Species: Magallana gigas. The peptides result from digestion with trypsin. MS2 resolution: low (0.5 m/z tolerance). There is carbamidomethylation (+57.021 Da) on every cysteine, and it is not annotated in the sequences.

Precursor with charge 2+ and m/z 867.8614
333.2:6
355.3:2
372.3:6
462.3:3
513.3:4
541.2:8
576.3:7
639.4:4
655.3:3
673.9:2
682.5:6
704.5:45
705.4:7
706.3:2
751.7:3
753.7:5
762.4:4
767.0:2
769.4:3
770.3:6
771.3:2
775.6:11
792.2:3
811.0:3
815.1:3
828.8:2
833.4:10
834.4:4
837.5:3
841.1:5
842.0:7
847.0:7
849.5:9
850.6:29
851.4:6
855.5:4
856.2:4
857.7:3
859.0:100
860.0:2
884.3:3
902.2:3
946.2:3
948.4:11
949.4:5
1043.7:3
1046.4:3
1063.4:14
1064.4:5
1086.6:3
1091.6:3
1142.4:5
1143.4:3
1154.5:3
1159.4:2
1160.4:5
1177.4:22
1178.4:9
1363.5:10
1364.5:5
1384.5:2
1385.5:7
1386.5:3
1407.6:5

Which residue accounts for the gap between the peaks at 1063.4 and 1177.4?
The spacing comes out at 114.0. That corresponds to asparagine (N), residue mass 114.0.

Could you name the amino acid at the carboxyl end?
The residue is lysine (K).

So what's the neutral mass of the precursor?
Taking the proton mass 1.00728 off the m/z and then multiplying by 2 gives 1733.708 Da.

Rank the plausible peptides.
QGWWNDDQENEWK
Estimated confidence: 99%

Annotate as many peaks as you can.
y2 at 333.2; b3-NH3 at 355.3; b3 at 372.3; y3 at 462.3; b4-NH3 at 541.2; y4 at 576.3; b5-NH3 at 655.3; y5 at 705.4; y5 M+1 at 706.3; b6-H2O at 769.4; b6-NH3 at 770.3; b6-NH3 M+1 at 771.3; y11++ at 775.6; y6 at 833.4; y6 M+1 at 834.4; p-H2O++ at 859.0; b7-H2O at 884.3; y7 at 948.4; y7 M+1 at 949.4; y8-NH3 at 1046.4; y8 at 1063.4; y8 M+1 at 1064.4; b9-NH3 at 1142.4; b9-NH3 M+1 at 1143.4; y9-NH3 at 1160.4; y9 at 1177.4; y9 M+1 at 1178.4; y10 at 1363.5; y10 M+1 at 1364.5; b11-H2O at 1384.5; b11-NH3 at 1385.5; b11-NH3 M+1 at 1386.5

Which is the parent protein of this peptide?
2-oxoisovalerate dehydrogenase subunit alpha (A0A8W8HNG8), residues 357 to 369; number of other genes with the same peptide: 2.

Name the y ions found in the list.
y2, y3, y4, y5, y6, y7, y8, y9, y10 and y11.

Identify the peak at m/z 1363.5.
m/z 1363.5 is labelled y10, which refers to the last 10 residues (WNDDQENEWK), charge 1+.